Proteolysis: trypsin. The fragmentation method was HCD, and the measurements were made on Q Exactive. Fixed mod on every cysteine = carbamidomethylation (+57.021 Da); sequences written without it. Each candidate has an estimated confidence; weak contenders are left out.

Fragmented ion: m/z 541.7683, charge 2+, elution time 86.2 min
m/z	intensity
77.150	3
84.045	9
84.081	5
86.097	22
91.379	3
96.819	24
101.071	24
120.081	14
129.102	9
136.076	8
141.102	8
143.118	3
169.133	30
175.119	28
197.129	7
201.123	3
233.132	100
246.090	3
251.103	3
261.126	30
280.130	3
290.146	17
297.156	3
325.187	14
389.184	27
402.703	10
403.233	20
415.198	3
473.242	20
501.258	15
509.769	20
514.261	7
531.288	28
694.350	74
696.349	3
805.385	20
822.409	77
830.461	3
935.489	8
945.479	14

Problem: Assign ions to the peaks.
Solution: immonium Q-NH3 = 84.045, immonium L/I = 86.097, immonium Q = 101.071, immonium Y = 136.076, y1+ = 175.119, b2-CH4SO+ = 197.129, a2+ = 233.132, b2+ = 261.126, y2+ = 290.146, b3-CH4SO+ = 325.187, b3+ = 389.184, y6-H2O++ = 402.703, y3+ = 403.233, p-CH4SO++ = 509.769, y4-NH3+ = 514.261, y4+ = 531.288, y5+ = 694.350, y6-NH3+ = 805.385, y6+ = 822.409, y7+ = 935.489

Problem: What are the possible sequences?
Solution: M[+15.9949]LQYQIDR - confident, 99%

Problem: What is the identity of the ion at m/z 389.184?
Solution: That's b3+ at m/z 389.184, in other words the first 3 residues (MLQ), charge 1+.

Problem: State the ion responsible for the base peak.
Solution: Peak m/z 233.132 -> a2+: the first 2 residues (ML), charge 1+, minus CO.

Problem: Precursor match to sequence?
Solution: Calc. m/z 541.7686, error -0.5 ppm.

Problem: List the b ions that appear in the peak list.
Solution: b2 and b3.